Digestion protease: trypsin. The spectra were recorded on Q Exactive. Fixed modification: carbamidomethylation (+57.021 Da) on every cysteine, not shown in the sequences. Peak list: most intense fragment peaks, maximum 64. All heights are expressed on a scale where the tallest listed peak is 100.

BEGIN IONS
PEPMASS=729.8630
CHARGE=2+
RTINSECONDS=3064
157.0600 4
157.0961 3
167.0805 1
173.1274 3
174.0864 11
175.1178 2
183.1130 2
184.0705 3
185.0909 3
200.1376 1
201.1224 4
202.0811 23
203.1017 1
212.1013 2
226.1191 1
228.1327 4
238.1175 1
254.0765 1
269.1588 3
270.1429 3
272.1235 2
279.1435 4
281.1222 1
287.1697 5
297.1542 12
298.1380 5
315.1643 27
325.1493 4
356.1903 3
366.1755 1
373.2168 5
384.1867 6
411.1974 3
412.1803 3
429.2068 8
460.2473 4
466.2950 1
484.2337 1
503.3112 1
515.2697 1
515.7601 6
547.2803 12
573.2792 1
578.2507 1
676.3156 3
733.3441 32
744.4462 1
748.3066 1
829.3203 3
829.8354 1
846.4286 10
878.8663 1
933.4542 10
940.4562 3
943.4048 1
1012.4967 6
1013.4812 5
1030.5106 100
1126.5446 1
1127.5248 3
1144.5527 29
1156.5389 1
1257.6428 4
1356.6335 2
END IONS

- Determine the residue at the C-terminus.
  Arginine (R)

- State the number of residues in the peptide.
  It has 14 residues.

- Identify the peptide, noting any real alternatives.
  NSLNPSLGESSPTR
Confidence: 99%
Close rivals: none

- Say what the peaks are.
  157.0961: int PS-CO
167.0805: int PS-H2O
173.1274: int SL-CO
174.0864: a2
175.1178: y1
183.1130: int SL-H2O
184.0705: b2-H2O
185.0909: int PS
200.1376: int LN-CO
201.1224: int SL
202.0811: b2
212.1013: int NP
228.1327: int LN
272.1235: int SSP
287.1697: a3
297.1542: b3-H2O
298.1380: b3-NH3
315.1643: b3
356.1903: y3-NH3
373.2168: y3
411.1974: b4-H2O
412.1803: b4-NH3
429.2068: b4
460.2473: y4
484.2337: int PSLGE
515.7601: y10++
547.2803: y5
676.3156: y6
733.3441: y7
846.4286: y8
933.4542: y9
1012.4967: y10-H2O
1013.4812: y10-NH3
1030.5106: y10
1126.5446: y11-H2O
1127.5248: y11-NH3
1144.5527: y11
1257.6428: y12

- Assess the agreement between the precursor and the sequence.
  The theoretical m/z is 729.8628, which gives an error of +0.3 ppm.

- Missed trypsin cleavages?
  No missed sites.